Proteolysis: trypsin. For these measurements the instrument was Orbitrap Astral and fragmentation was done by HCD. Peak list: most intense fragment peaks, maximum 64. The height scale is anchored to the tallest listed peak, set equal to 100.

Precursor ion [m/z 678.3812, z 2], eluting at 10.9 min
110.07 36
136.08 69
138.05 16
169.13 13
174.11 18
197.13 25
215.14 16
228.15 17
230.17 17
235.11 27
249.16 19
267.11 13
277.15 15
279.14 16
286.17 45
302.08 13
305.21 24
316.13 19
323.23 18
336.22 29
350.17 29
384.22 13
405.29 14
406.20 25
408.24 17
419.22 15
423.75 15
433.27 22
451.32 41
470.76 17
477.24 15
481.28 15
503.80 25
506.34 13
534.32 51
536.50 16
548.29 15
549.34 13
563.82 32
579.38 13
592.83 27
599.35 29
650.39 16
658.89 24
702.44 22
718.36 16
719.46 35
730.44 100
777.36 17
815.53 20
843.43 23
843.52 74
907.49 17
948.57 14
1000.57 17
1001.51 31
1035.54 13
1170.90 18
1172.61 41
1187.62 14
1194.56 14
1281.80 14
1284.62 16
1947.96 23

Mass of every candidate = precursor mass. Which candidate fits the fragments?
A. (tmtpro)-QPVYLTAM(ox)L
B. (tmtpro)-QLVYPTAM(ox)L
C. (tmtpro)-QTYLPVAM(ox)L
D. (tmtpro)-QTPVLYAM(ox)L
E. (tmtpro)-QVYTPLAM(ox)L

Candidate D.

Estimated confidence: 0.99
Labelled peaks: 136.08 [Imm-Y], 215.14 [y2-CH4SO], 279.14 [y2], 286.17 [y3-CH4SO], 305.21 [whole tag], 350.17 [y3], 433.27 [b1], 534.32 [b2], 702.44 [a4], 730.44 [b4], 815.53 [a5], 843.52 [b5]